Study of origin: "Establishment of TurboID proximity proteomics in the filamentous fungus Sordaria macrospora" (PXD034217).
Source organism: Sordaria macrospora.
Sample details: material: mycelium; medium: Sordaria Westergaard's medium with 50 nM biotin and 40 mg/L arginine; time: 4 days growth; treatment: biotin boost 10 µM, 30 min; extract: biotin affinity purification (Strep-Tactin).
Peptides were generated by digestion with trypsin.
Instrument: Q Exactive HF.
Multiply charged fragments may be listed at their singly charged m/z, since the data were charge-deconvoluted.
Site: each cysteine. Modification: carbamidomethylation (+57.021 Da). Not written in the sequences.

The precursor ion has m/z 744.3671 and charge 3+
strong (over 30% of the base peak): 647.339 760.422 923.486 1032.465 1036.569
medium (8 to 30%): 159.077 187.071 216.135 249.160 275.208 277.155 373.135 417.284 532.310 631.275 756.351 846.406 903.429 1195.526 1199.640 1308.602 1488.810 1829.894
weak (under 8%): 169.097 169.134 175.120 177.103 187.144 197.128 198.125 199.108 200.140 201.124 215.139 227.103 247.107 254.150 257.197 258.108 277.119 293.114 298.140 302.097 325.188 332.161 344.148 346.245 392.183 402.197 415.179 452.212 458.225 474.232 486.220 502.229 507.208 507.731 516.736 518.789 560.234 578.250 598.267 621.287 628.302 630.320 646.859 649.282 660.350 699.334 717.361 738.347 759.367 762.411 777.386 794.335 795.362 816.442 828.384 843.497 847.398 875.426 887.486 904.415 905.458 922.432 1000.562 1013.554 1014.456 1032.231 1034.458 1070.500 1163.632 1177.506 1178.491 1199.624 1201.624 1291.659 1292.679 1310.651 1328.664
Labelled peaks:
- 159.077: a2
- 187.071: b2
- 198.125: internal SK-H2O
- 199.108: internal PE-CO
- 200.140: internal AK
- 216.135: internal SK
- 227.103: internal PE
- 249.160: internal YL-CO
- 257.197: y2-H2O
- 258.108: internal EAG
- 275.208: y2
- 277.119: internal FE
- 277.155: internal YL
- 293.114: internal EY
- 298.140: internal PEA
- 302.097: internal DDA
- 344.148: internal LDD
- 346.245: y3
- 373.135: internal DDAA
- 392.183: internal YLD
- 402.197: b4
- 417.284: y4
- 452.212: b9^2
- 502.229: internal PEAGF
- 507.208: internal YLDD
- 507.731: b10-H2O^2
- 516.736: b10^2
- 518.789: y9^2
- 532.310: y5
- 598.267: b11^2
- 628.302: b6
- 630.320: y6-NH3
- 631.275: internal PEAGFE
- 647.339: y6
- 699.334: b7
- 738.347: b8-H2O
- 756.351: b8
- 760.422: y7
- 875.426: a9
- 903.429: b9
- 923.486: y8
- 1014.456: b10-H2O
- 1032.465: b10
- 1036.569: y9
- 1177.506: b11-H2O
- 1178.491: b11-NH3
- 1195.526: b11
- 1199.624: y10
- 1308.602: b12
- 1310.651: y11-H2O
- 1328.664: y11
- 1829.894: y16
Best hit: DASKPEAGFEYLYLDDAAKK
Est. probability: 99%
Alternative assignments: none found
Calculated monoisotopic mass: 2230.0794 Da | Intensity explained: 79% | Protein match: Biotin carboxylase (SMACR_09567, A0A8S8ZG96) | Species: Sordaria macrospora | Observed mass: 2230.079 Da